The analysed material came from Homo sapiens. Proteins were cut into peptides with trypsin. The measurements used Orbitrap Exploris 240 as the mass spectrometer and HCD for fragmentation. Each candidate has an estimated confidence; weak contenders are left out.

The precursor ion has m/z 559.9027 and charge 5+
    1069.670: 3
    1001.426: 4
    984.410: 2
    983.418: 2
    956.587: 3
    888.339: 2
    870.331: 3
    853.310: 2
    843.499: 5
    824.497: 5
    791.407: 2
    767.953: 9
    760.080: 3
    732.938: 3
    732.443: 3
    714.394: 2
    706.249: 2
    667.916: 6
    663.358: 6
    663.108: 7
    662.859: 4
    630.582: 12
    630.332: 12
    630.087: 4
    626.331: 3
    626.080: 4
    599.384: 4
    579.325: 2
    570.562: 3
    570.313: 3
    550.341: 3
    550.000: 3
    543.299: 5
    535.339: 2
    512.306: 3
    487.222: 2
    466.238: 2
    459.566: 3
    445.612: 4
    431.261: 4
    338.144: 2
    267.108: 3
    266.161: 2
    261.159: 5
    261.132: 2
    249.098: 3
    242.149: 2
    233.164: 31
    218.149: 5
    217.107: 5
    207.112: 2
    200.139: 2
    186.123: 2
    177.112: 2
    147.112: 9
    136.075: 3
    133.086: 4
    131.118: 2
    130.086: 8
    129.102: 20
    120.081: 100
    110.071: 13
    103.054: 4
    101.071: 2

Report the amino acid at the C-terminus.
The residue is lysine (K).

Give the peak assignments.
y1 at 147.112 | y2 at 218.149 | y4 at 431.261 | y8 at 843.499 | y9 at 956.587 | y10 at 1069.670 | y10²⁺ at 535.339 | y11²⁺ at 599.384 | y12²⁺ at 667.916 | y12³⁺ at 445.612 | y13²⁺ at 732.443 | y14²⁺ at 767.953 | y14³⁺ at 512.306 | y15²⁺ at 824.497 | y15³⁺ at 550.000 | y20³⁺ at 714.394 | y21³⁺ at 760.080 | b2 at 261.159 | b9 at 1001.426 | y1-H2O at 129.102 | y1-NH3 at 130.086 | y2-H2O at 200.139 | b9-H2O at 983.418 | b9-NH3 at 984.410 | a2 at 233.164 | internal-LQ at 242.149 | internal-EH-H2O at 249.098 | internal-HK at 266.161 | internal-EH at 267.108 | internal-AEH at 338.144 | internal-AEHK at 466.238 | Imm-Q at 101.071 | Imm-H at 110.071 | Imm-F at 120.081

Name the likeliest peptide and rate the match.
FLQEHGSDSFLAEHKLLGNIKNVAK
Estimated confidence: very high

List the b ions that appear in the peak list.
b2 and b9.

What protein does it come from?
Peptidyl-prolyl cis-trans isomerase FKBP3 (FKBP3, Q00688), residues 28 to 52.

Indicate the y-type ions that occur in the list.
y1, y2, y4, y8, y9, y10, y11, y12, y13, y14, y15, y20 and y21.